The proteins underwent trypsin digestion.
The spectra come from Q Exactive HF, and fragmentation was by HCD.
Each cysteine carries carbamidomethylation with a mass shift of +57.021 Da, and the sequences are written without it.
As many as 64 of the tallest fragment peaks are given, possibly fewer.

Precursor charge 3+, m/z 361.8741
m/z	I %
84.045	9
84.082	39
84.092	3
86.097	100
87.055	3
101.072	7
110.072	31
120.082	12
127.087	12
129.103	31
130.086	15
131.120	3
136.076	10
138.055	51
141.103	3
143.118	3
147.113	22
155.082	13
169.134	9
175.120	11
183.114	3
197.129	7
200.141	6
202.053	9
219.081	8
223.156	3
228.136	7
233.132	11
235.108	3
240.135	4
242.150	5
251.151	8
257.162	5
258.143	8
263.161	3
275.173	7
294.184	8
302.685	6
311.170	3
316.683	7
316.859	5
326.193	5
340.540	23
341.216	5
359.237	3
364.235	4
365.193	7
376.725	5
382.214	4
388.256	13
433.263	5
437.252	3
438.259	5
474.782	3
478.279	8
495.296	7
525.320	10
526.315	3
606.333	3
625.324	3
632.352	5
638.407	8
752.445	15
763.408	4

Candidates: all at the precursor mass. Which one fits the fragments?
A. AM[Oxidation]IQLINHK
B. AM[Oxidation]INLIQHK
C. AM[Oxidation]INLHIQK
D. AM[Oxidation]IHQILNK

C
The matched b and y ions number 5 for A, 8 for B, 10 for C and 5 for D.

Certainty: 99%
Explained peaks:
ion	m/z
immonium L/I	86.10
immonium K-NH3	84.08
immonium H	110.07
y1-H2O	129.10
parent-CH4SO 3+	340.54
y1	147.11
y1-NH3	130.09
y6	752.45
b2-CH4SO	155.08
y3	388.26
y4	525.32
immonium Q-NH3	84.05
internal-INLH	478.28
y2-NH3	258.14
y5	638.41
b2	219.08
internal-NLH	365.19
b5-CH4SO	495.30
y2	275.17
immonium Q	101.07
b6-CH4SO	632.35
y7 2+	433.26
y6 2+	376.73
y2-H2O	257.16
internal-LHI	364.24
y4 2+	263.16
immonium N	87.06